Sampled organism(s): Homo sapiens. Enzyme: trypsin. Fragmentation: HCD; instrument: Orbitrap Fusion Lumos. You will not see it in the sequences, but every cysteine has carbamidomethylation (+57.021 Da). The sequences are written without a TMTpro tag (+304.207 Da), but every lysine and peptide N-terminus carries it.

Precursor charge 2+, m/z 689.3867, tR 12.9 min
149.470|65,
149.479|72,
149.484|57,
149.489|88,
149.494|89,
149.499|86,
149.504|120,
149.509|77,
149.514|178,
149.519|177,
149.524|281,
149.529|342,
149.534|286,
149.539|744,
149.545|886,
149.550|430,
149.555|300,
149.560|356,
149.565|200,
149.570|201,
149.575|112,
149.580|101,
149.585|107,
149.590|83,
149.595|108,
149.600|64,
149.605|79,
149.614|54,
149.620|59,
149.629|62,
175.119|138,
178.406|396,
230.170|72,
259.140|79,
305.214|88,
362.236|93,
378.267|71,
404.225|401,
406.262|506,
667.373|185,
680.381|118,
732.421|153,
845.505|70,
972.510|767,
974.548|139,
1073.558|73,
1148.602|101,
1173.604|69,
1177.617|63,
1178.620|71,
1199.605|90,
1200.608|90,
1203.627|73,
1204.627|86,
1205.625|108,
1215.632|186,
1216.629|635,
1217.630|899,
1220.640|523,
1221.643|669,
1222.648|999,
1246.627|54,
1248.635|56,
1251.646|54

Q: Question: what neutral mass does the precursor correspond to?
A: In daltons, 1376.759, from (m/z − 1.00728) × 2.

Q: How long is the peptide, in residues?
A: Residue count: 10.

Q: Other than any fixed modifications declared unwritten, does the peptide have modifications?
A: None to report.

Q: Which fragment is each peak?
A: 175.119 y_1, 404.225 y_4, 972.510 y_9, 406.262 b_1, 732.421 b_4, 845.505 b_5, 974.548 b_6, 259.140 y_2-NH3, 378.267 a_1, 680.381 precursor-H2O(2+), 305.214 whole tag

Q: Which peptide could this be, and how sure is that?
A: {"TPTQLEGATR": "99%"}